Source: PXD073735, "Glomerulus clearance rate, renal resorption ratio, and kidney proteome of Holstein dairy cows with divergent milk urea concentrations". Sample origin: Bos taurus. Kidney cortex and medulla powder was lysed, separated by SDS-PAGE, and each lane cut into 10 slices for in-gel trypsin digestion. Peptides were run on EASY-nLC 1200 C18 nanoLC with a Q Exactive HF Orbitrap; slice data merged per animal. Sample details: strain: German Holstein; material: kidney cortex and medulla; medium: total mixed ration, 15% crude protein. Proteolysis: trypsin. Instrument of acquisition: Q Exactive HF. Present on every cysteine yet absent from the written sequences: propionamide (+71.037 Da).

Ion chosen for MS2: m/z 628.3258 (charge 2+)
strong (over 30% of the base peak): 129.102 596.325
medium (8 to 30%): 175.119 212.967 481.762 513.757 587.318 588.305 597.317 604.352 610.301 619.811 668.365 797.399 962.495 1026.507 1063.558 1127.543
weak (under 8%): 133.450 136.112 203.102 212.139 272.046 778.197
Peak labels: p-CH4SO++ (596.325); y_1+ (175.119); y_8+ (1026.507); y_8++ (513.757); y_9-CH4SO+ (1063.558); p-NH3++ (619.811); y_5+ (668.365); y_9+ (1127.543); y_6+ (797.399); y_4+ (597.317); b_5+ (588.305); b_2-H2O+ (212.139)
ID: KTTQEAFM(+15.99)KR
Match confidence: 99%
Lower-ranked matches: none in contention
Error: -1.6 ppm; Cleavages seen: 6 of 9; Source protein: Fructose-bisphosphate aldolase B (ALDOB, Q3T0S5); Stretches of unproven order: T3-Q4, F7-K9